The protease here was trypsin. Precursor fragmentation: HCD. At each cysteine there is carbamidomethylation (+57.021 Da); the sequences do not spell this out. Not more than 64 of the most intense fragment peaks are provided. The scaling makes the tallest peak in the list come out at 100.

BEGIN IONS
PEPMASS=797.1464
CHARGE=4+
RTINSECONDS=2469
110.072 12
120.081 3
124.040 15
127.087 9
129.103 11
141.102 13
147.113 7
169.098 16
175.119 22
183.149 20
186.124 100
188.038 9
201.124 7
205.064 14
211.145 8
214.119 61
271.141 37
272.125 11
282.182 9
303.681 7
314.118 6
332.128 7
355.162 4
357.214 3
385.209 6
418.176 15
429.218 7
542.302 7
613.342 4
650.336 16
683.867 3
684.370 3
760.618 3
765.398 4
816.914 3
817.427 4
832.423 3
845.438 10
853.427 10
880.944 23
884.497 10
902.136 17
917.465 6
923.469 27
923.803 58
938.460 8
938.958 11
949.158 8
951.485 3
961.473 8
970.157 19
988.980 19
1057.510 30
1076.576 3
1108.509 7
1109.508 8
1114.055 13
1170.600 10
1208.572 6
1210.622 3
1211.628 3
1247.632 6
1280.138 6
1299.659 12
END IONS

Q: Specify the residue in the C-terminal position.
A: R, arginine.

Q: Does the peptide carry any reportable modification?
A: Yes (oxidation on M4 and oxidation on M8).

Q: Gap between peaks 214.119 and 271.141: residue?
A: Spacing 57.022 -> glycine (G), residue mass 57.021.

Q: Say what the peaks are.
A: 110.072 immonium H, 175.119 y1, 183.149 internal PI-CO, 186.124 a2, 201.124 internal TV, 205.064 internal GM(+15.99), 211.145 internal PI, 214.119 b2, 271.141 b3, 282.182 internal PIA, 418.176 b4, 429.218 internal M(+15.99)PIA, 542.302 internal PIAM(+15.99)L, 613.342 y5, 683.867 y13++, 684.370 y13++ isotope, 816.914 y15++, 853.427 y24+++, 880.944 y17++, 884.497 y8, 923.469 y26+++, 923.803 y26+++ isotope, 938.460 y18++, 938.958 y18++ isotope, 988.980 y19++, 1057.510 y20++, 1114.055 y21++, 1170.600 y22++, 1210.622 y12, 1211.628 y12 isotope

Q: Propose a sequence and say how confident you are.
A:
1. NVGM(+15.99)PIAM(+15.99)LLHTDGAHERPGGDATVTISHR	very strong, 99%

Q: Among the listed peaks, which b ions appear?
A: b2, b3 and b4.